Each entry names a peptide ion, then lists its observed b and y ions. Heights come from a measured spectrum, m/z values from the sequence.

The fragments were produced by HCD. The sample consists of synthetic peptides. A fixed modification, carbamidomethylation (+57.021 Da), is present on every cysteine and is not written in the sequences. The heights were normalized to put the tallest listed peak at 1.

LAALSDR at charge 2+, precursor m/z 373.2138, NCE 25
175.119  0.080 <y1>
185.128  0.330 <b2>
256.166  0.090 <b3>
290.146  0.010 <y2>
377.178  0.190 <y3>
490.262  0.210 <y4>
561.299  1.000 <y5>
632.336  0.470 <y6>

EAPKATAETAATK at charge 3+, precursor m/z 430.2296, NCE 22
147.113  0.060 <y1>
195.621  0.050 <y4^2>
201.087  0.170 <b2>
246.145  0.270 <y5^2>
248.160  0.140 <y2>
299.663  0.110 <b6^2>
310.666  0.060 <y6^2>
319.198  0.340 <y3>
346.185  0.070 <y7^2>
390.235  0.510 <y4>
396.709  0.010 <y8^2>
491.282  0.960 <y5>
496.275  0.100 <y10^2>
544.801  1.000 <y11^2>
580.320  0.380 <y12^2>
598.320  0.150 <b6>
620.325  0.420 <y6>
669.357  0.010 <b7>
691.362  0.140 <y7>
792.410  0.020 <y8>
798.399  0.020 <b8>
863.447  0.110 <y9>

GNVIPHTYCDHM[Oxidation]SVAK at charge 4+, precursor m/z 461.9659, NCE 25
147.113  0.030 <y1>
172.072  0.110 <b2>
271.140  0.020 <b3>
344.676  0.020 <y6^2>
455.529  0.140 <y11^3>
482.205  0.120 <y8^2>
487.880  1.000 <y12^3>
525.575  0.170 <y13^3>
558.597  0.050 <y14^3>
563.736  0.020 <y9^2>
614.260  0.110 <y10^2>
682.790  0.060 <y11^2>
731.316  0.200 <y12^2>

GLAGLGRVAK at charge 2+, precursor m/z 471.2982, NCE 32
147.113  0.130 <y1>
171.113  0.720 <b2>
218.150  0.060 <y2>
242.150  0.120 <b3>
299.171  0.110 <b4>
313.193  0.010 <b7^2>
317.218  0.020 <y3>
322.216  0.050 <y6^2>
350.727  0.210 <y7^2>
386.245  0.650 <y8^2>
412.255  0.010 <b5>
442.787  0.070 <y9^2>
473.319  0.020 <y4>
530.341  0.460 <y5>
625.378  0.130 <b7>
643.425  0.220 <y6>
700.446  0.800 <y7>
724.446  0.040 <b8>
771.484  1.000 <y8>
795.484  0.090 <b9>

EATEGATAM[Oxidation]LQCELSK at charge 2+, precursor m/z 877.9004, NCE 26
147.113  0.120 <y1>
201.087  0.130 <b2>
234.145  0.430 <y2>
302.135  0.150 <b3>
347.229  0.190 <y3>
431.177  0.120 <b4>
476.271  0.150 <y4>
488.199  0.080 <b5>
548.262  0.010 <y9^2>
559.236  0.180 <b6>
598.786  0.060 <y10^2>
634.305  0.030 <y11^2>
636.302  0.480 <y5>
660.284  0.120 <b7>
662.815  0.110 <y12^2>
727.337  0.140 <y13^2>
731.321  0.080 <b8>
764.361  0.420 <y6>
777.861  0.320 <y14^2>
813.379  0.030 <y15^2>
877.445  0.720 <y7>
991.440  0.050 <b10>
1024.480  0.660 <y8>
1095.517  0.750 <y9>
1119.499  0.070 <b11>
1196.565  1.000 <y10>
1267.602  0.230 <y11>
1279.529  0.020 <b12>
1324.624  0.570 <y12>
1408.572  0.040 <b13>
1453.666  0.090 <y13>
1521.656  0.030 <b14>
1554.714  0.010 <y14>

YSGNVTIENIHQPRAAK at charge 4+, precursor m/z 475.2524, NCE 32
147.113  0.200 <y1>
218.150  0.030 <y2>
251.103  0.220 <b2>
269.824  0.010 <y7^3>
271.674  0.020 <y5^2>
289.187  0.020 <y3>
308.124  0.020 <b3>
335.703  0.020 <y6^2>
388.548  0.020 <y10^3>
404.233  0.410 <y7^2>
422.167  0.210 <b4>
426.242  0.020 <y11^3>
445.288  0.030 <y4>
459.925  0.030 <y12^3>
460.775  0.110 <y8^2>
517.796  0.380 <y9^2>
521.235  0.140 <b5>
537.274  0.030 <b14^3>
542.341  0.870 <y5>
582.318  0.780 <y10^2>
622.283  0.120 <b6>
638.860  0.850 <y11^2>
670.399  0.500 <y6>
689.383  1.000 <y12^2>
735.367  0.100 <b7>
738.918  0.170 <y13^2>
795.939  0.040 <y14^2>
807.458  0.550 <y7>
876.445  0.020 <b16^2>
920.542  0.080 <y8>
1034.585  0.080 <y9>
1163.628  0.070 <y10>

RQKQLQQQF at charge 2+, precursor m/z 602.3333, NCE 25
166.086  0.060 <y1>
285.167  0.120 <b2>
294.145  0.240 <y2>
391.735  0.070 <b6^2>
413.262  0.190 <b3>
422.203  0.150 <y3>
455.764  0.250 <b7^2>
519.794  1.000 <b8^2>
541.320  0.210 <b4>
550.262  0.070 <y4>
654.405  0.310 <b5>
663.346  0.080 <y5>
782.463  0.610 <b6>
791.405  0.080 <y6>
910.522  0.530 <b7>
919.500  0.050 <y7>

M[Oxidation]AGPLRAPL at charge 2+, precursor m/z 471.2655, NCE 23
219.080  0.653 <b2>
229.155  0.347 <y2>
276.101  0.163 <b3>
300.192  0.082 <y3>
333.719  0.061 <y6^2>
357.192  0.122 <b7^2>
362.229  0.122 <y7^2>
405.718  0.122 <b8^2>
456.293  0.122 <y4>
486.238  0.041 <b5>
569.377  0.041 <y5>
642.339  0.082 <b6>
666.430  0.612 <y6>
713.376  0.388 <b7>
723.451  1.000 <y7>
794.488  0.184 <y8>

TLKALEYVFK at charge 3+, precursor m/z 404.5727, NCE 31
147.113  0.490 <y1>
197.128  0.050 <y3^2>
215.139  0.080 <b2>
278.660  0.030 <y4^2>
294.181  1.000 <y2>
343.234  0.060 <b3>
393.250  0.380 <y3>
414.271  0.260 <b4>
499.289  0.100 <y8^2>
527.355  0.140 <b5>
556.313  0.360 <y4>
656.398  0.120 <b6>
685.356  0.110 <y5>
798.440  0.110 <y6>
819.461  0.030 <b7>
869.477  0.250 <y7>

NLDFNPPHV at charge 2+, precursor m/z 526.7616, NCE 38
118.086  0.050 <y1>
228.134  0.170 <b2>
255.145  0.350 <y2>
343.161  0.060 <b3>
352.198  0.250 <y3>
449.251  1.000 <y4>
563.294  0.070 <y5>
710.362  0.030 <y6>
825.389  0.080 <y7>

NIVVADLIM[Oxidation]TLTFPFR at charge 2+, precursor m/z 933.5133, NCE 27
175.119  0.060 <y1>
228.134  0.610 <b2>
327.203  0.650 <b3>
419.240  1.000 <y3>
426.271  0.170 <b4>
566.309  0.440 <y4>
612.335  0.130 <b6>
667.356  0.420 <y5>
725.419  0.060 <b7>
780.440  0.070 <y6>
838.503  0.120 <b8>
881.488  0.230 <y7>
985.539  0.050 <b9>
1028.523  0.420 <y8>
1141.607  0.420 <y9>
1254.692  0.170 <y10>
1369.718  0.440 <y11>
1440.755  0.480 <y12>
1539.824  0.590 <y13>
1638.892  0.170 <y14>